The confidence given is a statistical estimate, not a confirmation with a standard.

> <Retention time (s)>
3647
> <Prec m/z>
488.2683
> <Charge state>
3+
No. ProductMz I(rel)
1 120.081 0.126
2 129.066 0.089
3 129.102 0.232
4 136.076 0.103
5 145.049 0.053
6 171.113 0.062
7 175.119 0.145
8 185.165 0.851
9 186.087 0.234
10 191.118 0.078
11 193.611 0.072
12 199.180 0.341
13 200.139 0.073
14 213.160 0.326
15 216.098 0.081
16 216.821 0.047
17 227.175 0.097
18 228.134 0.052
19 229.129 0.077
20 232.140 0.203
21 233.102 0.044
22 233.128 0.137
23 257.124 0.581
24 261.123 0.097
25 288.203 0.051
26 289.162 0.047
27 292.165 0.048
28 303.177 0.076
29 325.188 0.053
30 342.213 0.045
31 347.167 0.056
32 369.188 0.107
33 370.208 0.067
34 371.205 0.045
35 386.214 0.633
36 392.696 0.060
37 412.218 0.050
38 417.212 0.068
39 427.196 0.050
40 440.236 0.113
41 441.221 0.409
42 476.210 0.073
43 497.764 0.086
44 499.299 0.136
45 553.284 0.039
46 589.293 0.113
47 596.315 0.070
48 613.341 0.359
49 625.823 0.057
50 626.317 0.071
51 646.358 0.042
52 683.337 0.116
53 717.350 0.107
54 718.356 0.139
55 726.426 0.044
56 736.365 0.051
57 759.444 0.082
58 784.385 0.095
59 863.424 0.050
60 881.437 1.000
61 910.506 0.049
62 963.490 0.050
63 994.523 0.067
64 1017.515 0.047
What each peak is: 129.066 [int AG], 171.113 [int VA], 175.119 [y1], 185.165 [a2], 186.087 [int GQ], 213.160 [b2], 228.134 [int VAG], 232.140 [y2], 257.124 [int AGQ], 303.177 [y3], 370.208 [int AGQL], 392.696 [y7 2+], 440.236 [y4], 441.221 [y8 2+], 497.764 [y9 2+], 553.284 [y10-NH3 2+], 625.823 [y12 2+], 626.317 [y5], 683.337 [y6], 784.385 [y7], 863.424 [y8-H2O], 881.437 [y8], 994.523 [y9]
First choice: LVAGQLPTGWHAGR (99%)
Modifications: none | Error: -0.7 ppm | Explained intensity: 53% | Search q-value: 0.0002 | Organism: Phaffia rhodozyma | Precursor neutral mass: 1461.783 Da

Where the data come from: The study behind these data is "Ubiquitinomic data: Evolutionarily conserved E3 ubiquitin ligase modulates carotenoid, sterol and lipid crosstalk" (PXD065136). Source organism: Phaffia rhodozyma. The digest was prepared with trypsin. The measurements used Q Exactive HF-X as the mass spectrometer and HCD for fragmentation.